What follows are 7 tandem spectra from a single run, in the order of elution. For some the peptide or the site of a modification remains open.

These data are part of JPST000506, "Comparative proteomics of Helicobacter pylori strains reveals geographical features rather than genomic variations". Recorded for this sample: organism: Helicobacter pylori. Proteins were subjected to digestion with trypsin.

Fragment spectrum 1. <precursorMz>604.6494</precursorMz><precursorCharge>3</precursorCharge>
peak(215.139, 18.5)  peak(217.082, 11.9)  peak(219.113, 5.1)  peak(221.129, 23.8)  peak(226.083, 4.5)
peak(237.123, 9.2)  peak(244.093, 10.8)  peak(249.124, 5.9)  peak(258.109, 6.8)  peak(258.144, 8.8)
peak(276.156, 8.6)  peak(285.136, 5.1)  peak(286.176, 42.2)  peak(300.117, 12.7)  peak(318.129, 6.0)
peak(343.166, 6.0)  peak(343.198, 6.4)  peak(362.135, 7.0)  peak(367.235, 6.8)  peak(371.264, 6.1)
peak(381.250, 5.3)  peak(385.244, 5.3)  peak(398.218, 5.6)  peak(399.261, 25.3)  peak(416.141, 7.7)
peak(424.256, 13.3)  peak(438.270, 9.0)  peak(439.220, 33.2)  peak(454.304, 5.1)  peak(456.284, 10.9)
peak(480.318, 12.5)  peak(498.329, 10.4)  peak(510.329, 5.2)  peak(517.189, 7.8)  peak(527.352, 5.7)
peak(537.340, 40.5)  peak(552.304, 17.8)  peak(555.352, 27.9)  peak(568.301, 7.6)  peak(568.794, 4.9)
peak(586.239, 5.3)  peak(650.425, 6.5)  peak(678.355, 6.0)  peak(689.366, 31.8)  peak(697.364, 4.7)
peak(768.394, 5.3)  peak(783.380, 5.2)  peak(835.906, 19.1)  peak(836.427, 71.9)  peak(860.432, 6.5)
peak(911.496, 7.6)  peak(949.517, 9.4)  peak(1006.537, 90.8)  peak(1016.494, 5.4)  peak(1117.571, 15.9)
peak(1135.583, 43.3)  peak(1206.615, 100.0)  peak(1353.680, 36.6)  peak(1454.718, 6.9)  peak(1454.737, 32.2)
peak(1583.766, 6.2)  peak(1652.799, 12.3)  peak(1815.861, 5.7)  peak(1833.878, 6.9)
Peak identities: y8 (911.496)
Potential peptides:
- TSGAEWGLVGYIQGVFK (60%)
- ITKDDIFTSTHIYEK as its M+1 isotope (15%)
Observed mass: 1810.926 Da

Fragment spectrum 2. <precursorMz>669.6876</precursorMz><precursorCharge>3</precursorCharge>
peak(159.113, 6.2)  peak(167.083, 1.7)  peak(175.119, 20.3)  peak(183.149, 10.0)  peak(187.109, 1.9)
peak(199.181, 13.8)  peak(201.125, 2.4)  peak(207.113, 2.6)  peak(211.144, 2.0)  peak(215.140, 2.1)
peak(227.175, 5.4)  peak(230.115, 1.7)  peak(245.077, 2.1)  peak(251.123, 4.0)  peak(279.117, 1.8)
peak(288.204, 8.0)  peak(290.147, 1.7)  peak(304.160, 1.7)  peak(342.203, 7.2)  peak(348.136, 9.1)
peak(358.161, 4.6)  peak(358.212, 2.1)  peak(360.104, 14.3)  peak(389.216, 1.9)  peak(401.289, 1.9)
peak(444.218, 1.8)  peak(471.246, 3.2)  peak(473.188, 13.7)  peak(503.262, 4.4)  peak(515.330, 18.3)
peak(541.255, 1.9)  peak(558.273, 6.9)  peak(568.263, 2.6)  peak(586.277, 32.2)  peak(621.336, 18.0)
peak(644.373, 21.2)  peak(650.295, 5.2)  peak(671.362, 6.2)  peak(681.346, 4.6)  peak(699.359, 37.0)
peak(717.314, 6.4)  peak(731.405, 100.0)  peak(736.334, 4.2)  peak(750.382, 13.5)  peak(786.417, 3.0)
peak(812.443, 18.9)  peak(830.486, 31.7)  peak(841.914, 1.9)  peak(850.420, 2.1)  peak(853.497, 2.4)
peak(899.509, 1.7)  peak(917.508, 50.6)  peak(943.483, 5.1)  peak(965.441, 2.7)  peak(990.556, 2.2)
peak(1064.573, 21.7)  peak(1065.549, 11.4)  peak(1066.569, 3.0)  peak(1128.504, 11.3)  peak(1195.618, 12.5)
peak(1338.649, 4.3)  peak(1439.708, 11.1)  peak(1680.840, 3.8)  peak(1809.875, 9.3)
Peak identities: y1 +R (175.119), y2 +I (288.204), y3 +L (401.289), y4 +N (515.330), y5 +E (644.373), y6 +S (731.405), y8 +SV (917.508), y9 +F (1064.573), y10 +M (1195.618), b2 +IL (227.175), b3 +D (342.203), b4 +E (471.246), b5 +D (586.277), b6 +L (699.359), b7 +I (812.443), b8 +M (943.483), b5-H2O (568.263), b6-H2O (681.346), a2 (199.181), a6 (671.362), internal SV-CO (159.113), internal SV (187.109), internal DE (245.077), internal MF-CO (251.123), internal MF (279.117), internal LDE (358.161), internal DED (360.104), internal LDED (473.188)
Potential peptides:
- ILDEDLIMFSVSENLIR (99%)
Precursor error: +0.8 ppm; Observed mass: 2006.041 Da; Order taken from the database: S10-V11
Probable second peptide in the scan: IRDNIVAAHFGEDLEEIEGFLER [z=4] - y2 (304.160), y5 (621.336), y6 (750.382), b8 (853.497), b9 (990.556), b15 (1680.840), b16 (1809.875)

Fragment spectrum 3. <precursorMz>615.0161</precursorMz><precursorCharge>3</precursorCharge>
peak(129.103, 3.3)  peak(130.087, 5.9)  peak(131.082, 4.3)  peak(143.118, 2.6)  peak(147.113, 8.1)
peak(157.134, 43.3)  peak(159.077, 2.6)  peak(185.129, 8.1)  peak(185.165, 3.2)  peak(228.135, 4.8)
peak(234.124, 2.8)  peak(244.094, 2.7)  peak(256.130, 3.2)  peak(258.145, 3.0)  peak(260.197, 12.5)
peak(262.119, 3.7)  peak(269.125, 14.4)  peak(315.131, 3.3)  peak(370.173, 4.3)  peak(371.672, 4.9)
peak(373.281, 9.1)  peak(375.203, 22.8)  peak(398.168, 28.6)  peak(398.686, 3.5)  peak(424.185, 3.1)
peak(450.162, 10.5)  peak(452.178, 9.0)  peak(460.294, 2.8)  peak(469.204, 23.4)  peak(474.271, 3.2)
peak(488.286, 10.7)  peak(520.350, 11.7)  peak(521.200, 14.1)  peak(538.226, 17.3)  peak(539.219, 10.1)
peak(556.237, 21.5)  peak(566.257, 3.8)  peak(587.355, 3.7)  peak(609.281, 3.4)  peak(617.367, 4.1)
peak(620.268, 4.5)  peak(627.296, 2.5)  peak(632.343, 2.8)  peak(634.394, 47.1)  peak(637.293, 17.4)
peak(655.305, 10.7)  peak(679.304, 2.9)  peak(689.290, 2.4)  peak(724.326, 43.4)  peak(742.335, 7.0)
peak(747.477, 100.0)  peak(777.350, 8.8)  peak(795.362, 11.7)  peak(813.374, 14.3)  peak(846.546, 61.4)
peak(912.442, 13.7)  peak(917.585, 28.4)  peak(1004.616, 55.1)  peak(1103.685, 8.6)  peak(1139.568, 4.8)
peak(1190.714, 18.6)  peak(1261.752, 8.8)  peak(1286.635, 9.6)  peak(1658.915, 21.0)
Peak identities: y1 +K (147.113), y2 +I (260.197), y3 +L (373.281), y4 +F (520.350), y5 +N (634.394), y6 +L (747.477), y7 +V (846.546), y8 +A (917.585), y9 +S (1004.616), y10 +V (1103.685), y11 +S (1190.714), y12 +A (1261.752), y16 (1658.915), b2 +AI (185.129), y1-H2O (129.103), y1-NH3 (130.087), y5-NH3 (617.367), a2 (157.134), internal AS-CO (131.082), internal AS (159.077), internal LN (228.135), internal NF-CO (234.124), internal NE (244.094), internal ASV (258.145), internal NF (262.119), internal PGN (269.125), internal NEA (315.131), internal LNF (375.203), internal PGNE (398.168), internal PGNEA (469.204), internal VLNF (474.271), internal LNFL (488.286), internal PGNEAS (556.237)
Potential peptides:
- AIPGNEASVSAVLNFLIK (99%)
Precursor error: +0.7 ppm; Observed mass: 1842.026 Da; Order taken from the database: A1-I2, P3-E6

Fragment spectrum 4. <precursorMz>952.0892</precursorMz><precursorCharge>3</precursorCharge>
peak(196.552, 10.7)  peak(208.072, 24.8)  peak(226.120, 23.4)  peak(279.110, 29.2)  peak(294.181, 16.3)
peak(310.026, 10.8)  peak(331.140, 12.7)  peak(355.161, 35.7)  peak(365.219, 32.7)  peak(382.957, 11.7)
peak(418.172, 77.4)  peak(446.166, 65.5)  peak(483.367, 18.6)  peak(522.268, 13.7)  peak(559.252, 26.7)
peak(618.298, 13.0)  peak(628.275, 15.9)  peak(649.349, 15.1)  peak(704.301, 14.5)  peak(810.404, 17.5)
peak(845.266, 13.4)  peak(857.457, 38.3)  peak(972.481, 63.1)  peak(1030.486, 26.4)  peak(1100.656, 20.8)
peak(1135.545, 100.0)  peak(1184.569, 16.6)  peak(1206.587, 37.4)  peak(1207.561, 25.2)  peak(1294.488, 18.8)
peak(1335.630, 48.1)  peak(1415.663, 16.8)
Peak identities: y2 +FK (294.181), y3 +A (365.219), y7 (857.457), y8 +D (972.481), y9 +Y (1135.545), y10 +A (1206.587), y11 +E (1335.630), b4 (446.166), b5 +I (559.252), b6-H2O (628.275), a4 (418.172), internal PQ (226.120), internal SGW (331.140), internal PQE (355.161)
Potential peptides:
- DSGWISLC[+57.0215]TC[+57.0215]NPQEAYDFTLMAFK (90%)
Precursor error: +0.3 ppm; Observed mass: 2853.246 Da; Order taken from the database: D1-W4, S6-Q13, F18-M21, F23-K24

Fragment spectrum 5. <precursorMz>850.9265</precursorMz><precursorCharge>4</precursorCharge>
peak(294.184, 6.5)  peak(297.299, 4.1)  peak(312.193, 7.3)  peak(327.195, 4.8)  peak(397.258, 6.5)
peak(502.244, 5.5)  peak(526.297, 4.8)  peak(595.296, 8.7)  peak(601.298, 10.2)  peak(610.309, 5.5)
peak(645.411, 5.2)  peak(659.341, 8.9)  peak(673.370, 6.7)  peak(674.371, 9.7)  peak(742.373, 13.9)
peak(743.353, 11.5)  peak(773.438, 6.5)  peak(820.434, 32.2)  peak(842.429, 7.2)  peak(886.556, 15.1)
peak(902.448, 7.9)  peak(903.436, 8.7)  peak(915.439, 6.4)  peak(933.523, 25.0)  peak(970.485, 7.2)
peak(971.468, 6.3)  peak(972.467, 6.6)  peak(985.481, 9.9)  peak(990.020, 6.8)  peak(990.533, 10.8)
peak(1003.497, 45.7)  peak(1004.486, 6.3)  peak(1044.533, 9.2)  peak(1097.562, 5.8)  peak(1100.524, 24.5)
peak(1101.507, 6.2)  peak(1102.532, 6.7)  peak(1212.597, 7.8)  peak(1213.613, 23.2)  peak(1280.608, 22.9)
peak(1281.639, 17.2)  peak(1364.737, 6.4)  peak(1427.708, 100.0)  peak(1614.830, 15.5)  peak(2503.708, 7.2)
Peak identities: y3 +HLK (397.258), y4 +E (526.297), y5 +F (673.370), y6 +F (820.434), y7 +L (933.523), y11 (1427.708), b8 (902.448), b9 +T (1003.497), b9^2 (502.244), b10 +P (1100.524), b11 +L (1213.613), b9-H2O (985.481), internal TPL-H2O (294.184), internal TPL (312.193)
Potential peptides:
- KQGVLNM[+15.9949]DTPLTTAETASVFSEMLFFEHLK (90%)
Precursor error: +1.1 ppm; Observed mass: 3399.677 Da; Order taken from the database: K1-D8, T12-V19, F20-M23, H28-K30

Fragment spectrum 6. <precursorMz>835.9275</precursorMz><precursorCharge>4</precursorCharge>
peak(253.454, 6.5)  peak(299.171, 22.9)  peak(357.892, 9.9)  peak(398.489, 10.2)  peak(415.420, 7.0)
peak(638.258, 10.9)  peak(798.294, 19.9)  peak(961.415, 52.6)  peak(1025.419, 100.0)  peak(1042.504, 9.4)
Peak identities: y6 (638.258), y7 +C[+57.0215] (798.294), y10 +GGL (1025.419), b3 +INA (299.171), y10-CH4SO (961.415)
Potential peptides:
- INAIGGLNALKPDGAFYLFINIGGLC[+57.0215]GGDSM[+15.9949]R (60%)
Observed mass: 3339.681 Da

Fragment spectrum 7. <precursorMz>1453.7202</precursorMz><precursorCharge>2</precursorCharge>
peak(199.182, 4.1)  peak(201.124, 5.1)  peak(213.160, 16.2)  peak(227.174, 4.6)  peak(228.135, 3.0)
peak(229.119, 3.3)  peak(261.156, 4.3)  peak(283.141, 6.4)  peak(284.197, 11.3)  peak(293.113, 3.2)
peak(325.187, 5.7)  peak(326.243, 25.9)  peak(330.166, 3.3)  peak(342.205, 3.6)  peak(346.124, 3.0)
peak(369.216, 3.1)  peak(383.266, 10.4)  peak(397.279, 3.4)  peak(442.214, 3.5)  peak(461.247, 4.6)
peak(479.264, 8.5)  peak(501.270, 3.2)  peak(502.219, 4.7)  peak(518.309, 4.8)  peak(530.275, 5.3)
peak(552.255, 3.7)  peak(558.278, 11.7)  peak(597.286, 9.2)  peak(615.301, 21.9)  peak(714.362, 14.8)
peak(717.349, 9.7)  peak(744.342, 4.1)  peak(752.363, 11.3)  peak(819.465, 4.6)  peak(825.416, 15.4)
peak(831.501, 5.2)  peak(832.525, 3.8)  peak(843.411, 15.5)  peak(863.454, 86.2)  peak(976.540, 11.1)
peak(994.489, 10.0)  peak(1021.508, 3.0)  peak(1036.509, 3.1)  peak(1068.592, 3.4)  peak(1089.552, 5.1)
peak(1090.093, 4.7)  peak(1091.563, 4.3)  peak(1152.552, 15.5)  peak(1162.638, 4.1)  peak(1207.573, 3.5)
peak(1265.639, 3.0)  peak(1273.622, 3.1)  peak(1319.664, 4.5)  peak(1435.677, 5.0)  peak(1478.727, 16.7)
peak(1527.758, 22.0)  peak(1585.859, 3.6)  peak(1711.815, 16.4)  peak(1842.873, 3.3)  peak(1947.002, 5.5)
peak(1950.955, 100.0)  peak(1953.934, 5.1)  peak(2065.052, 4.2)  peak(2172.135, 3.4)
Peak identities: y7 (863.454), y8 +L (976.540), y9 +D (1091.563), y11 +LD (1319.664), y16 (1950.955), b5 (502.219), b6 +L (615.301), b7 +V (714.362), b8 +E (843.411), b6-H2O (597.286), internal VE-CO (201.124), internal LV (213.160), internal VE (229.119), internal PAN (283.141), internal VET (330.166), internal LVE (342.205), internal ETD (346.124), internal PPMMFI (717.349)
Potential peptides:
- GVETDLVEIPANWYLDDLPPMMFIK (90%)
Precursor error: -0.8 ppm; Observed mass: 2905.426 Da; Order taken from the database: G1-D5, P10-Y14, L15-D16, P19-K25